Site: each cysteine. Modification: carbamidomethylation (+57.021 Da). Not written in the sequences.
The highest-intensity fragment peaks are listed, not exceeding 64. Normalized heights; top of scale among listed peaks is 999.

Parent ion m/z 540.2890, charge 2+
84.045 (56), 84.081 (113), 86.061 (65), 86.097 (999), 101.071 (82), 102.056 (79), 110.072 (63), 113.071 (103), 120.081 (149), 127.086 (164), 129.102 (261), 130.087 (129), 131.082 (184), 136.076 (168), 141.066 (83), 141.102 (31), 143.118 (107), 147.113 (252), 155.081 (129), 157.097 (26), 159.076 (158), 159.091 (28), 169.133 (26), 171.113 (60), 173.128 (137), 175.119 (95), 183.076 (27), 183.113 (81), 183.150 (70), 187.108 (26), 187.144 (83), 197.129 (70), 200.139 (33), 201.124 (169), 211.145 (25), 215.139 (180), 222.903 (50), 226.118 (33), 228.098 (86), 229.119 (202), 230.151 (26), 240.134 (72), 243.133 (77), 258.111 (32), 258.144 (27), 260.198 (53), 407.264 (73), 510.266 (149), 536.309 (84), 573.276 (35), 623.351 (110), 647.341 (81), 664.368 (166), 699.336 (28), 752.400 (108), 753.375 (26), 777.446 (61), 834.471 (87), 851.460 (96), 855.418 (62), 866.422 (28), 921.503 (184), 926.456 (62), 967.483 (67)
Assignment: GTSGIQEFLK, high, 99%
Precursor error: -2.2 ppm; Bonds covered: 8 of 9; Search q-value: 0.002; Observed mass: 1078.563 Da
Interpreted peaks: [(84.045, "imm(E-H2O)"), (84.081, "imm(K-NH3)"), (86.097, "imm(L/I)"), (101.071, "imm(Q)"), (102.056, "imm(E)"), (120.081, "imm(F)"), (129.102, "y1-H2O"), (130.087, "y1-NH3"), (131.082, "a2"), (141.066, "b2-H2O"), (143.118, "int(GI-CO)"), (147.113, "y1"), (159.076, "b2"), (171.113, "int(GI)"), (228.098, "b3-H2O"), (240.134, "int(SGI-H2O)"), (258.111, "int(QE)"), (258.144, "int(SGI)"), (260.198, "y2"), (407.264, "y3"), (536.309, "y4"), (647.341, "y5-NH3"), (664.368, "y5"), (777.446, "y6"), (834.471, "y7"), (921.503, "y8")]

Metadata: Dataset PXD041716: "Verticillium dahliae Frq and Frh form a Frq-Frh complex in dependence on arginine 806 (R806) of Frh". Species: Verticillium dahliae JR2. Experimental condition: strain: JR2; material: mycelium; medium: simulated xylem medium; time: 2 days; extract: GFP pull-down eluate. The proteins underwent trypsin digestion. MS/MS acquired on Q Exactive HF. Peaks come from MaxQuant's processed lists, in which most multiply charged fragments are given as 1+.